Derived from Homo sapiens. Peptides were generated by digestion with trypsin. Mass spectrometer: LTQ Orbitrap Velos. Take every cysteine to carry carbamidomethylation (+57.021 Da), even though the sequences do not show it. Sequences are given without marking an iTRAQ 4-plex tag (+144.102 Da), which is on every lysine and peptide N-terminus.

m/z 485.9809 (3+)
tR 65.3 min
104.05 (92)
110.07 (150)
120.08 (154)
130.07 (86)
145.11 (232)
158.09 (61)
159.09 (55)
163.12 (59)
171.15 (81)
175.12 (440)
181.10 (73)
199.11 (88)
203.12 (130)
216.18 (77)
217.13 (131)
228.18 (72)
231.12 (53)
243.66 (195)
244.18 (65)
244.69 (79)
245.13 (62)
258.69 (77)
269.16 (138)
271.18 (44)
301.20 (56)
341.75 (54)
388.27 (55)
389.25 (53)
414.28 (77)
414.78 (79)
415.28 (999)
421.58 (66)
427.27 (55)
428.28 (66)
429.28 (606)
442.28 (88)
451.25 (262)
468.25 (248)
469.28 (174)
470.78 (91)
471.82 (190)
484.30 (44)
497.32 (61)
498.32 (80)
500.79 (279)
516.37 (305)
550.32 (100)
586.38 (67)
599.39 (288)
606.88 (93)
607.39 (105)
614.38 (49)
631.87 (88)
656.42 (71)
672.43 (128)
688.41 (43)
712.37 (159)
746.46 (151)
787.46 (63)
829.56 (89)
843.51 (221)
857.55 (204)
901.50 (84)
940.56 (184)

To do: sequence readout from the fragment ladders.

Given a precursor m/z of 485.9809 and a charge of 3+, the neutral mass equals 1454.921 Da.

y ladder as read from the C-terminus, with water plus a proton (19.018) as the base:
y1 175.12: +156.10 = R
y3 389.25: +214.13 = perhaps L/I + T (order unknown)
y5 599.39: +210.14 = perhaps L/I + P (order unknown)
y6 746.46: +147.07 = F
y7 843.51: +97.05 = P
y8 940.56: +97.05 = P
Mass difference, last y ion to MH+: 515.37 = perhaps K(+144.10) + V, after taking off the terminal +144.10 (order unknown)

b ladder (N-terminus first), start = proton (1.007):
b1 244.18: +243.17 = V with the terminal +144.10
b2 516.37: +272.19 = K(+144.10)
b ion 857.55: +341.18 = a gap that this step does not resolve

Partial sequence: VKPPF(210.14 Da)(214.13 Da)R.

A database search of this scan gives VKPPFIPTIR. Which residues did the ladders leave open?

IP weighs 210.137, for the gap of 210.14.
TI weighs 214.132, for the gap of 214.13.
The whole peptide comes to 1454.922 Da, against 1454.921 measured.

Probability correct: 0.99
Peak labels: 429.28: b5^2+, 175.12: y1, 516.37: b2, 599.39: y5, 145.11: intact tag, 843.51: y7, 857.55: b5, 243.66: y4^2+, 940.56: y8, 469.28: y4-NH3, 120.08: imm F, 746.46: y6, 607.39: y9^2+ isotope, 606.88: y9^2+, 470.78: y8^2+, 829.56: a5, 258.69: b2^2+, 216.18: a1, 244.18: b1, 158.09: y1-NH3, 389.25: y3, 614.38: internal KPPF, 271.18: y2-NH3